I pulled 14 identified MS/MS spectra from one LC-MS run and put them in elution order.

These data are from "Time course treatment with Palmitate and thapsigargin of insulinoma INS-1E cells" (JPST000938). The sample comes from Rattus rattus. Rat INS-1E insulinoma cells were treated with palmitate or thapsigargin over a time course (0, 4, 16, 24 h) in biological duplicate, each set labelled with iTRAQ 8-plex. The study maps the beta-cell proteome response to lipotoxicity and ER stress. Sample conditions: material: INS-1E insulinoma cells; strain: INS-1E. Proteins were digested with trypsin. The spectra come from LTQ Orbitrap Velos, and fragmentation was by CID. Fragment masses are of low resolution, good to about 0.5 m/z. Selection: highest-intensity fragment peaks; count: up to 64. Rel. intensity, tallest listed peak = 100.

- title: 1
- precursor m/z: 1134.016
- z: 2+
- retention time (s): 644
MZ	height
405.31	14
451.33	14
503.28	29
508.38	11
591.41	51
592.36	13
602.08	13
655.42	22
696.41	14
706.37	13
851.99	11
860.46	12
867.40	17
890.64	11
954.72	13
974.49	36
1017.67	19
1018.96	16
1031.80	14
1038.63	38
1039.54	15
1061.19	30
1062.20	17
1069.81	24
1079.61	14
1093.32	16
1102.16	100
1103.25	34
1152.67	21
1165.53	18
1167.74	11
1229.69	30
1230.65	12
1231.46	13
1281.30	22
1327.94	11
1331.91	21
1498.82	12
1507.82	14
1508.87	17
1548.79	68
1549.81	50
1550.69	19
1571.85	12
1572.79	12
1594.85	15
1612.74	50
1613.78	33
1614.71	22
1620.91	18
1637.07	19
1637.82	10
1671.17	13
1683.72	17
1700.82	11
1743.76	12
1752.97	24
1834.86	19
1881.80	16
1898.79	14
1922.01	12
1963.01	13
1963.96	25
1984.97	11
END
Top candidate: (+304.21)-M(+15.99)DEARDNAC(+57.02)NDM(+15.99)GK(+304.21) (prob. 99%)
Calculated monoisotopic mass: 2266.0238 Da
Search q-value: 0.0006
Annotation: y1 451.33, y2 508.38, y3 655.42, y8 1229.69, y11 1571.85, y12 1700.82, b3 696.41, b6 1038.63, b7 1152.67, b11 1612.74, b11-H2O 1594.85, b6 iso1 1039.54, y8 iso1 1230.65, y11 iso1 1572.79, b11 iso1 1613.78

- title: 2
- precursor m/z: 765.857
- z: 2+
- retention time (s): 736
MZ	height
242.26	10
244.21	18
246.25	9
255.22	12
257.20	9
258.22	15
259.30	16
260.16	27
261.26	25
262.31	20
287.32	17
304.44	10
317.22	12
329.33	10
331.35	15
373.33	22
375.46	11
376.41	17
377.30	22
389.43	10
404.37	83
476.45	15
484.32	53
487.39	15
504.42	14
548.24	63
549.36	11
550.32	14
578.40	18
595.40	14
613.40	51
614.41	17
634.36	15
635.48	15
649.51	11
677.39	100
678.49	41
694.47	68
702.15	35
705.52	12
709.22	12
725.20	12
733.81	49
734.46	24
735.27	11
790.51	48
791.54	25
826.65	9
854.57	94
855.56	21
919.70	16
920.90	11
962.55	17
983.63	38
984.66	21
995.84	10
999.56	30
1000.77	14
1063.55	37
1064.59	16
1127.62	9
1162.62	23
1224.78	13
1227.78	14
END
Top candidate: (+304.21)-VTM(+15.99)SDEPM(+15.99)ER (prob. 90%)
Calculated monoisotopic mass: 1529.7008 Da
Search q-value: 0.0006
Annotation: y2 304.44, y4 548.24, y5 677.39, y9 1127.62, b1 404.37, b5 854.57, b6 983.63, b8 1227.78, b2-H2O 487.39, b3-H2O 634.36, a1 376.41, y4 iso1 549.36, y5 iso1 678.49, b5 iso1 855.56, b6 iso1 984.66

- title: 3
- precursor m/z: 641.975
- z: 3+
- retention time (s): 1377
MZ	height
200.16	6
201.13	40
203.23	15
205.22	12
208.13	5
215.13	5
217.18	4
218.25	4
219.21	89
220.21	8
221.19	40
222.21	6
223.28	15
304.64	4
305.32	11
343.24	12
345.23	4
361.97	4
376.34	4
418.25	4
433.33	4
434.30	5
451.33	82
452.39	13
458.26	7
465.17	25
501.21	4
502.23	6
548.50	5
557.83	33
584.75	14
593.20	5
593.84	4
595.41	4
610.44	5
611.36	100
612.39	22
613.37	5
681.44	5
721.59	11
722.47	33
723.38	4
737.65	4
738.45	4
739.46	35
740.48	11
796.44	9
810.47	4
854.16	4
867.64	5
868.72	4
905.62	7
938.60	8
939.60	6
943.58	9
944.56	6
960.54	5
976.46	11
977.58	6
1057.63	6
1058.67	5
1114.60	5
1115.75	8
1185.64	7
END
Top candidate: (+304.21)-C(+57.02)TDDFNGAQC(+57.02)K(+304.21) (prob. 99%)
Calculated monoisotopic mass: 1922.9076 Da
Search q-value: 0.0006
Annotation: y1 451.33, y2 611.36, y3 739.46, y4 810.47, y5 867.64, b1 465.17, b3 681.44, b4 796.44, b5 943.58, b6 1057.63, b7 1114.60, b7^2+ 557.83, b8 1185.64, y1-H2O 433.33, y10-H2O^2+ 721.59, b8-H2O^2+ or b8-NH3^2+ 584.75, y1 iso1 452.39, y2 iso1 612.39, y3 iso1 740.48, b5 iso1 944.56, b6 iso1 1058.67

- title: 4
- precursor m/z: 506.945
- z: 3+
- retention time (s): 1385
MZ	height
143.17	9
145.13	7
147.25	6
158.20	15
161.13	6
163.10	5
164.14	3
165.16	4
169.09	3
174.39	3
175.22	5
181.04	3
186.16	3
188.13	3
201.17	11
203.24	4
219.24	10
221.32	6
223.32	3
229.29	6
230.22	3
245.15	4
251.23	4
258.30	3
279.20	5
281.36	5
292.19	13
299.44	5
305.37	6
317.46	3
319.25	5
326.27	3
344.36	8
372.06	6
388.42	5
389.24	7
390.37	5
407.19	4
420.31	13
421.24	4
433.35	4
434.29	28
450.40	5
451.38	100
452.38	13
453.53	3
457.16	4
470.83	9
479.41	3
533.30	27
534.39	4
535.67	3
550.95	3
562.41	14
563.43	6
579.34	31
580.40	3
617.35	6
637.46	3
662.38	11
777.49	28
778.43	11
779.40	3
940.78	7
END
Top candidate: (+304.21)-EVEDYQK(+304.21) (prob. 99%)
Calculated monoisotopic mass: 1517.8187 Da
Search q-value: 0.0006
Annotation: y1 451.38, y2 579.34, b1 434.29, b2 533.30, b3 662.38, b4 777.49, b5^2+ 470.83, y1-H2O 433.35, y2-NH3 562.41, y4-H2O^2+ 420.31, y1 iso1 452.38, b2 iso1 534.39, y2-NH3 iso1 563.43, y2 iso1 580.40, b4 iso1 778.43

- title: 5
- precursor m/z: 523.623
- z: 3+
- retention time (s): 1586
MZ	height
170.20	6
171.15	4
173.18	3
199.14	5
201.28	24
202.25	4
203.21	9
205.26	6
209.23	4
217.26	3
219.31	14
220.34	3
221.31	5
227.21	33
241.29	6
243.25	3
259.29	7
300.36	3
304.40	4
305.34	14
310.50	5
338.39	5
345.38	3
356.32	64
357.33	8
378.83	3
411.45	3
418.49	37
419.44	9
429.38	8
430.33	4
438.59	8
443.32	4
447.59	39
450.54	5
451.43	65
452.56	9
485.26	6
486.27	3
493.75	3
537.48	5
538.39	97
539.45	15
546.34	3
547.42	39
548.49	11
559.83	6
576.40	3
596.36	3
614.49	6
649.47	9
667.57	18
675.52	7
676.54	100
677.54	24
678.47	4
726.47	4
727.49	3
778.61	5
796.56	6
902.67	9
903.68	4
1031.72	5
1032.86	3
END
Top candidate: (+304.21)-LEEPEESK(+304.21) (prob. 99%)
Calculated monoisotopic mass: 1567.8555 Da
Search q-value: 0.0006
Annotation: y1 451.43, y2 538.39, y3 667.57, y4 796.56, y5^2+ 447.59, y7^2+ 576.40, b1 418.49, b2 547.42, b3 676.54, b5 902.67, b6 1031.72, y3-H2O 649.47, y4-H2O 778.61, b1 iso1 419.44, y1 iso1 452.56, y2 iso1 539.45, b2 iso1 548.49, b3 iso1 677.54, b5 iso1 903.68, b6 iso1 1032.86

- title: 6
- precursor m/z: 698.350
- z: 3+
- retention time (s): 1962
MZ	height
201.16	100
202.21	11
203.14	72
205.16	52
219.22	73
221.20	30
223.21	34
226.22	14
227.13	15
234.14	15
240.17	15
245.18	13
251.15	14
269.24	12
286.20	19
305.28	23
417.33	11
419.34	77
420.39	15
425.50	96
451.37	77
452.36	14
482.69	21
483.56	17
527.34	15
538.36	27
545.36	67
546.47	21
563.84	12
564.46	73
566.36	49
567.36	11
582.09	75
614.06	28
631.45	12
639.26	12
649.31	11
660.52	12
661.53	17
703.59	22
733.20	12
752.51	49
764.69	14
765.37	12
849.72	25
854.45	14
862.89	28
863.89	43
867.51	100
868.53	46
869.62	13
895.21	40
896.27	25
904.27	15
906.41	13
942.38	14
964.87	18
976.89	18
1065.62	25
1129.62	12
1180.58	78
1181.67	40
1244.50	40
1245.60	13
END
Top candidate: (+304.21)-NFGEDM(+15.99)DDERLK(+304.21) (prob. 99%)
Calculated monoisotopic mass: 2092.0356 Da
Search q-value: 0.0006
Annotation: y1 451.37, y1^2+ 226.22, y2 564.46, y4 849.72, y4^2+ 425.50, y7^2+ 614.06, y10^2+ 764.69, b1 419.34, b2 566.36, b4 752.51, b5 867.51, b7 1129.62, b8 1244.50, b10^2+ 765.37, a2 538.36, b1 iso1 420.39, y1 iso1 452.36, b2 iso1 567.36, b5 iso1 868.53, b8 iso1 1245.60

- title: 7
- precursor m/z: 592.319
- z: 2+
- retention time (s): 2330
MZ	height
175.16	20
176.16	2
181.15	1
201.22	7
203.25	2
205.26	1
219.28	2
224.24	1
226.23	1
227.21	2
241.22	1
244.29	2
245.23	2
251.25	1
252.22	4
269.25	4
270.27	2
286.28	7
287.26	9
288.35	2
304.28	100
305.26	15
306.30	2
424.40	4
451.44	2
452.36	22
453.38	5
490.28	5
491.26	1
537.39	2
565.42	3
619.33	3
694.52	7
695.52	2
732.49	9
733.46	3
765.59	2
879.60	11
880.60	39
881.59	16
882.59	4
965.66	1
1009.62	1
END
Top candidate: (+304.21)-FLEADER (prob. 90%)
Calculated monoisotopic mass: 1182.6188 Da
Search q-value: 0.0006
Annotation: y1 175.16, y2 304.28, y4 490.28, y5 619.33, y6 732.49, b1 452.36, b2 565.42, b3 694.52, b4 765.59, b5 880.60, b6 1009.62, y2-H2O 286.28, y2-NH3 287.26, a1 424.40, a2 537.39, b1 iso1 453.38, y4 iso1 491.26, b3 iso1 695.52, y6 iso1 733.46, b5 iso1 881.59

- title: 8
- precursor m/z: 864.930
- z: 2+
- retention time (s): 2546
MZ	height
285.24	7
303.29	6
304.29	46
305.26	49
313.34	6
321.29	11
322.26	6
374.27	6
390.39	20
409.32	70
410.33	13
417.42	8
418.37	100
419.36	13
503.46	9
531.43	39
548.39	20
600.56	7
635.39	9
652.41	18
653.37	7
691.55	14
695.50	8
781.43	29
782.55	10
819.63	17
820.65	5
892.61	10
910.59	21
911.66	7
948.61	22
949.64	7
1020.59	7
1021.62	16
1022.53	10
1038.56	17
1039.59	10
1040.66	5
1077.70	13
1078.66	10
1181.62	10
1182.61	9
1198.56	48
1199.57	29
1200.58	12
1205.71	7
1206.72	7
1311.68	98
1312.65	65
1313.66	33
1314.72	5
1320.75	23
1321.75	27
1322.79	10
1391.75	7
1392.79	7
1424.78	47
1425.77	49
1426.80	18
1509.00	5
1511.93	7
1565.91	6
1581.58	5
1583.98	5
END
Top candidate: (+304.21)-ILC(+57.02)QEEQDAYR (prob. 99%)
Calculated monoisotopic mass: 1727.8455 Da
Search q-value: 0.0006
Annotation: y3 409.32, y5 652.41, y6 781.43, y7 910.59, y8 1038.56, y9 1198.56, y10 1311.68, b1 418.37, b2 531.43, b3 691.55, b4 819.63, b5 948.61, b6 1077.70, b7 1205.71, b8 1320.75, b9 1391.75, y2-NH3 321.29, y5-NH3 635.39, y8-H2O 1020.59, y8-NH3 1021.62, y9-NH3 1181.62, a1 390.39, a2 503.46, y3 iso1 410.33, b1 iso1 419.36, y5 iso1 653.37, y6 iso1 782.55, b4 iso1 820.65, y7 iso1 911.66, b5 iso1 949.64, y8-NH3 iso1 1022.53, y8 iso1 1039.59, b6 iso1 1078.66, y9-NH3 iso1 1182.61, y9 iso1 1199.57, y10 iso1 1312.65, b9 iso1 1392.79

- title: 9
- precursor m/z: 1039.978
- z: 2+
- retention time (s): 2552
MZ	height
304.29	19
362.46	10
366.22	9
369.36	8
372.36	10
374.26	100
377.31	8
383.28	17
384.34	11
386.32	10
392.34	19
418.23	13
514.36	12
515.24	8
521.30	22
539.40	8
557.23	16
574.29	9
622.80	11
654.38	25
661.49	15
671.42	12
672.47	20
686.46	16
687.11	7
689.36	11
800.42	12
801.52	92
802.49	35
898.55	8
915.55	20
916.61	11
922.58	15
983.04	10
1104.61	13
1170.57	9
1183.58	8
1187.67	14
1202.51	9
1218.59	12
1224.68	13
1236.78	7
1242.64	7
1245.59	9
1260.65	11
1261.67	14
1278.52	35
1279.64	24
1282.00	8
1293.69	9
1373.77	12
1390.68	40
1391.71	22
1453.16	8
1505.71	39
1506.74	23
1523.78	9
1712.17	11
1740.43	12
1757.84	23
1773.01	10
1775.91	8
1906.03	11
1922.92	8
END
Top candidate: (+304.21)-SFFDNISC(+57.02)DDNRER (prob. 99%)
Calculated monoisotopic mass: 2077.9430 Da
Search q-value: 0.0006
Annotation: y2 304.29, y4 574.29, y5 689.36, y10 1278.52, b1 392.34, b2 539.40, b3 686.46, b4 801.52, b5 915.55, b9 1390.68, b10 1505.71, b12 1775.91, y5-H2O 671.42, y5-NH3 672.47, y10-H2O 1260.65, y10-NH3 1261.67, y12-NH3 1523.78, b2-H2O 521.30, b5-NH3 898.55, b9-NH3 1373.77, b12-H2O 1757.84, b4 iso1 802.49, b5 iso1 916.61, y10 iso1 1279.64, b9 iso1 1391.71, b10 iso1 1506.74

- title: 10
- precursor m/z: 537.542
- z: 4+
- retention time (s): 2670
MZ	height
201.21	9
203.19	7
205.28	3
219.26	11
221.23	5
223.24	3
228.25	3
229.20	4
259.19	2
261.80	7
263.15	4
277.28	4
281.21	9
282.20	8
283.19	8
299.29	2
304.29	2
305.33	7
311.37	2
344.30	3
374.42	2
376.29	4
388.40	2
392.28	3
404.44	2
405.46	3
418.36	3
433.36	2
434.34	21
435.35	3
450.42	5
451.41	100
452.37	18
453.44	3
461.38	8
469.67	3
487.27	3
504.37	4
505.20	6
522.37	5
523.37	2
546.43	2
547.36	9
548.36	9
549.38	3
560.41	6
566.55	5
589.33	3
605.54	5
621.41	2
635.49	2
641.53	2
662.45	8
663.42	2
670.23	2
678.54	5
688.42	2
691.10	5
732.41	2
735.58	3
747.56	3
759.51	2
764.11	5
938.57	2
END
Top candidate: (+304.21)-ELDM(+15.99)EPYTVAGVAK(+304.21) (prob. 99%)
Calculated monoisotopic mass: 2146.1441 Da
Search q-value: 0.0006
Annotation: y1 451.41, y2 522.37, y3 621.41, y4 678.54, y9^2+ 605.54, b1 434.34, b2 547.36, b3 662.45, b5 938.57, y1-H2O 433.36, b1 iso1 435.35, y1 iso1 452.37, y2 iso1 523.37, b3 iso1 663.42

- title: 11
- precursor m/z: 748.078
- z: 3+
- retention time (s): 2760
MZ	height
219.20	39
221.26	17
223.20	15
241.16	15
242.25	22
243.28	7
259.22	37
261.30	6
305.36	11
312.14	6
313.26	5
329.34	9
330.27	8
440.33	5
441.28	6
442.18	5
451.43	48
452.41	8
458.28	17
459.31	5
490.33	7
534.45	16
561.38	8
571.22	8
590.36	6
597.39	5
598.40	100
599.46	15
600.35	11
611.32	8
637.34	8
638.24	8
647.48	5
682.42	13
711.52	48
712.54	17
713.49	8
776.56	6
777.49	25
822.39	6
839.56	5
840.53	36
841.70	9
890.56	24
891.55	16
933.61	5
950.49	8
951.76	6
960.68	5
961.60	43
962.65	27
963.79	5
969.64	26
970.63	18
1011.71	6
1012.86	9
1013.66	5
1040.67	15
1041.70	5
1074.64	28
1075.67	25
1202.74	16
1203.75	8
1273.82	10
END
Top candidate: (+304.21)-GQATDIAIQAEEIM(+15.99)K(+304.21) (prob. 99%)
Calculated monoisotopic mass: 2241.2136 Da
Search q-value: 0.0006
Annotation: y1 451.43, y2 598.40, y3 711.52, y4 840.53, y5 969.64, y6 1040.67, b2 490.33, b3 561.38, b5 777.49, b6 890.56, b7 961.60, b8 1074.64, b9 1202.74, b10 1273.82, b10^2+ 637.34, y1 iso1 452.41, y2 iso1 599.46, y3 iso1 712.54, b6 iso1 891.55, b7 iso1 962.65, y5 iso1 970.63, y6 iso1 1041.70, b9 iso1 1203.75

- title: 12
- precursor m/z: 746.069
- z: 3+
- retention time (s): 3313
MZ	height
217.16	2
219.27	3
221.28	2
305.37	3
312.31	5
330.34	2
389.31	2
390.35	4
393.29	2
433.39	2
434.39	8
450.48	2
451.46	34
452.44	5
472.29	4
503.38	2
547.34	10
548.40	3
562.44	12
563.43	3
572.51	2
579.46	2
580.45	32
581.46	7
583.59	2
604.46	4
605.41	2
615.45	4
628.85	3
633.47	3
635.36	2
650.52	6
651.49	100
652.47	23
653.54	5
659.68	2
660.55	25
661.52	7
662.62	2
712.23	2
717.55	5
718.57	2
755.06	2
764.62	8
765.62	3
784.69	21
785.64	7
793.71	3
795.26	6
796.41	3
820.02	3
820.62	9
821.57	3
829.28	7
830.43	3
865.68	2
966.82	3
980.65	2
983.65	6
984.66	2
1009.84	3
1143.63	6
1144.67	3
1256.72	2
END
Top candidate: (+304.21)-ELIC(+57.02)YC(+57.02)LDTIAEK(+304.21) (prob. 90%)
Calculated monoisotopic mass: 2235.1741 Da
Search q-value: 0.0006
Annotation: y1 451.46, y2 580.45, y3 651.49, y4 764.62, y5 865.68, y6 980.65, b1 434.39, b3 660.55, b4 820.62, b5 983.65, b6 1143.63, b6^2+ 572.51, b7 1256.72, b10^2+ 793.71, y2-H2O 562.44, y3-H2O 633.47, b10-H2O^2+ 784.69, y7^2+ or b2 547.34, y1 iso1 452.44, y2 iso1 581.46, y3 iso1 652.47, b3 iso1 661.52, y4 iso1 765.62, b4 iso1 821.57, b5 iso1 984.66, b6 iso1 1144.67

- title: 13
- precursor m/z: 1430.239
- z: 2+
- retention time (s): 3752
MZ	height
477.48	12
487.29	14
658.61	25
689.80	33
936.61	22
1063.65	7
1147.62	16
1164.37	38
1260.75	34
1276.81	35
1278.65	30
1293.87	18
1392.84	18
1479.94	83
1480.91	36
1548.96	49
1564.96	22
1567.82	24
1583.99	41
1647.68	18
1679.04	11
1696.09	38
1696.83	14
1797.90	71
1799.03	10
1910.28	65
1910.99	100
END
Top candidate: (+304.21)-TVLANFLTESSDITEYNPTQGVR (prob. 90%)
Calculated monoisotopic mass: 2858.4605 Da
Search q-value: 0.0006
Annotation: y9 1063.65, y12 1392.84, y13 1479.94, y17 1910.28, b4 689.80, b9 1293.87, y11-NH3 1260.75, b2-H2O 487.29, b9-NH3 1276.81, b12-H2O 1564.96, b13-NH3 1679.04, a2 477.48, y10-NH3 or b8-NH3 1147.62, y15 or b13 1696.09, y13 iso1 1480.91

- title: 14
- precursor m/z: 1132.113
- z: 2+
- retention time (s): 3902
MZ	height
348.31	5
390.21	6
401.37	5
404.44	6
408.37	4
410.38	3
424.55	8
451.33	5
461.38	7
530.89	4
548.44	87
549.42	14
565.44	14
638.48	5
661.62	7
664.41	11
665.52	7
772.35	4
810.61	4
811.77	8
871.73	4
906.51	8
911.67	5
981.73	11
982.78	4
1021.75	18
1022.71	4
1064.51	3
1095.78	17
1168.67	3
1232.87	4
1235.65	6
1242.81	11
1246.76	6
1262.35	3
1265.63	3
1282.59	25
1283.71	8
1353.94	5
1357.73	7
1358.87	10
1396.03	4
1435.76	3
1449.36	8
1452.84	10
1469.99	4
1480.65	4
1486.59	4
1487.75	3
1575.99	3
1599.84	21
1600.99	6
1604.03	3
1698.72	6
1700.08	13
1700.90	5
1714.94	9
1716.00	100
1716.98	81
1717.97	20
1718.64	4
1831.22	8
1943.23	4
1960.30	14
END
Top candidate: (+304.21)-FLVFVANFDENDPK(+304.21) (prob. 99%)
Calculated monoisotopic mass: 2262.2146 Da
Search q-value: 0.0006
Annotation: y1 451.33, y2 548.44, y5 906.51, y6 1021.75, y7 1168.67, y8 1282.59, y10 1452.84, y11 1599.84, b2 565.44, b3 664.41, b6 981.73, b7 1095.78, b8 1242.81, b9 1357.73, b12 1716.00, y8-NH3 1265.63, y10-NH3 1435.76, b10-NH3 1469.99, a1 424.55, y2 iso1 549.42, b6 iso1 982.78, y6 iso1 1022.71, y8 iso1 1283.71, b12 iso1 1716.98